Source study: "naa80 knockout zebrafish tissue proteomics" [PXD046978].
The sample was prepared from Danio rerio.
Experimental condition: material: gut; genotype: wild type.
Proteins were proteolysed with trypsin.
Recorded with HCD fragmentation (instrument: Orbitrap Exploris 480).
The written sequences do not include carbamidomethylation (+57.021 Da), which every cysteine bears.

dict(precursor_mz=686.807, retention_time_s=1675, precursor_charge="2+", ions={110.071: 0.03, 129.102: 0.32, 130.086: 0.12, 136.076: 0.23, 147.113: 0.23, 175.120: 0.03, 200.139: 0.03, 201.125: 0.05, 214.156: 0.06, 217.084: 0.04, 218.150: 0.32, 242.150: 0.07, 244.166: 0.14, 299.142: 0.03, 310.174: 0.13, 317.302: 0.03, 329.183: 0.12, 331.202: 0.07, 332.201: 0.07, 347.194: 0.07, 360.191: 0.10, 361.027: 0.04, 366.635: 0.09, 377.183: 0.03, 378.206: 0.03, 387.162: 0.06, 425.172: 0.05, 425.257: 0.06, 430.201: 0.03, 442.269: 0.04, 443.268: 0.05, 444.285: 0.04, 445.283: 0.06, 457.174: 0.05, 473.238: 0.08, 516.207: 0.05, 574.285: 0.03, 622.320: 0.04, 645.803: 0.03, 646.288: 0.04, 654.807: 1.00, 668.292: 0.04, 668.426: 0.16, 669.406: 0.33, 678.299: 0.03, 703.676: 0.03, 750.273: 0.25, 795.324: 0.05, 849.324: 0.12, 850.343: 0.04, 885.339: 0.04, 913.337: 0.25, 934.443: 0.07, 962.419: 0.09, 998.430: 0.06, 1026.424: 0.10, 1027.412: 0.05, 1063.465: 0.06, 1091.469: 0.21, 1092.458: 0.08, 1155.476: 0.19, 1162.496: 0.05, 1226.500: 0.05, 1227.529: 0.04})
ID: RDDESM[Oxidation]YIEAK
Certainty: firm, 99%
Matched intensity: 62%; Taxon: Danio rerio; Termini: one end was not made by the enzyme; Order taken from the database: R1-D3, S5-M6
Fragment annotation: {"147.11": "y1", "218.15": "y2", "347.19": "y3", "387.16": "b3", "516.21": "b4", "750.27": "b6", "913.34": "b7", "457.17": "b7(2+)", "1026.42": "b8", "1155.48": "b9", "1226.50": "b10", "129.10": "y1-H2O", "130.09": "y1-NH3", "200.14": "y2-H2O", "201.13": "y2-NH3", "329.18": "y3-H2O", "442.27": "y4-H2O", "377.18": "y6-NH3(2+)", "366.64": "b6-H2O(2+)", "962.42": "b8-CH4SO", "1091.47": "b9-CH4SO", "885.34": "a7", "998.43": "a8", "654.81": "parent-CH4SO(2+)", "678.30": "parent-NH3(2+)", "136.08": "imm. Y"}